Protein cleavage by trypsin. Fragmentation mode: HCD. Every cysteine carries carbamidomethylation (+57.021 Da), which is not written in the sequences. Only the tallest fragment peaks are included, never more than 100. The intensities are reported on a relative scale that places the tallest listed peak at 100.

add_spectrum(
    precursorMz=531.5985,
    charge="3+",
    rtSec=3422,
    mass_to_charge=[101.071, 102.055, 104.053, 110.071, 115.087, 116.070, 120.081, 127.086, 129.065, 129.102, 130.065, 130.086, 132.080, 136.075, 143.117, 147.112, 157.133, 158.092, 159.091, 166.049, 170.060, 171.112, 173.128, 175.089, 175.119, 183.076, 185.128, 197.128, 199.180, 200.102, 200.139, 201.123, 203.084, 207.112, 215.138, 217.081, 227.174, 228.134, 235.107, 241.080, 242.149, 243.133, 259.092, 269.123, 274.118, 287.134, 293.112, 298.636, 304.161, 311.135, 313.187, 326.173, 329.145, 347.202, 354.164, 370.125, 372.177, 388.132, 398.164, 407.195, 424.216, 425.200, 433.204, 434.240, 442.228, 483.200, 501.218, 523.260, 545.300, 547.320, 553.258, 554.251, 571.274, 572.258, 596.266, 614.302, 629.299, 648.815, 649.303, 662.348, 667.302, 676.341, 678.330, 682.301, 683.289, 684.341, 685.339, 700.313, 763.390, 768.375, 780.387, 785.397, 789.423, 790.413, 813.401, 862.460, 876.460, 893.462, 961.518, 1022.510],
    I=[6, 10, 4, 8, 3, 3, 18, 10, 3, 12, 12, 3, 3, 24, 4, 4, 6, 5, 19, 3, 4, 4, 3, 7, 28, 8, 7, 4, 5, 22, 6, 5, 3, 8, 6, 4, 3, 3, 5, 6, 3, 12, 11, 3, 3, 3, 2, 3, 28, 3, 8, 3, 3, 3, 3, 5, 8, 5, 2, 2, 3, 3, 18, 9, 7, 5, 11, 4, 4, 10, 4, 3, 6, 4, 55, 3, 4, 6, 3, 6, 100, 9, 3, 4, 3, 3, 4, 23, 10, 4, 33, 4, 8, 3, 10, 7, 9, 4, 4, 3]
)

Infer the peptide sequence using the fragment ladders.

The precursor ion at m/z 531.5985 carries charge 3+, so its neutral mass is 1591.774 Da.

With water plus a proton (19.018) as the starting point, the y ladder from the C-terminus reads:
y1 175.119: +156.101 = R
y2 304.161: +129.042 = E
y3 433.204: +129.043 = E
y4 596.266: +163.062 = Y
y5 667.302: +71.036 = A
y6 780.387: +113.085 = L/I
y8 1022.510: +242.123 = a gap that could be E + L/I, or K + N
What remains between the final y ion and the whole peptide (MH+)? 570.27 = an unread stretch

b ions in order from the N-terminus, measured from a proton (1.007):
b2 200.102: +199.095 = a gap that could be A + Q
b3 313.187: +113.085 = L/I
b4 442.228: +129.041 = E
b5 571.274: +129.046 = E
b6 700.313: +129.039 = E
b7 813.401: +113.088 = L/I

These steps get as far as [199.095 Da]LEEELLAYEER, leaving the gaps open. Each L may be isoleucine.

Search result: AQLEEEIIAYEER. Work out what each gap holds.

AQ accounts for the 199.095 gap (calc. 199.096).
Whole peptide: calculated 1591.773 Da, measured 1591.774.

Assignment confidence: 99%
Explained peaks:
imm Q	101.071
imm E	102.055
imm Y	136.075
int. IA-28	157.133
y1-17	158.092
y1	175.119
b2-17	183.076
int. IA	185.128
int. II-28	199.180
b2	200.102
int. AY-28	207.112
int. LE-28	215.138
int. II	227.174
int. AY	235.107
int. EE-18	241.080
int. QL	242.149
int. LE	243.133
int. EE	259.092
y2-17	287.134
int. YE	293.112
y4^2	298.636
y2	304.161
b3	313.187
int. LEE-18	354.164
int. EEE-18	370.125
int. LEE	372.177
int. EEE	388.132
b4-18	424.216
b4-17	425.200
y3	433.204
b4	442.228
int. LEEE	501.218
b5-18	553.258
b5	571.274
y4	596.266
y5	667.302
b6-18	682.301
b6-17	683.289
b6	700.313
y6	780.387
a7	785.397
b7	813.401
y8	1022.510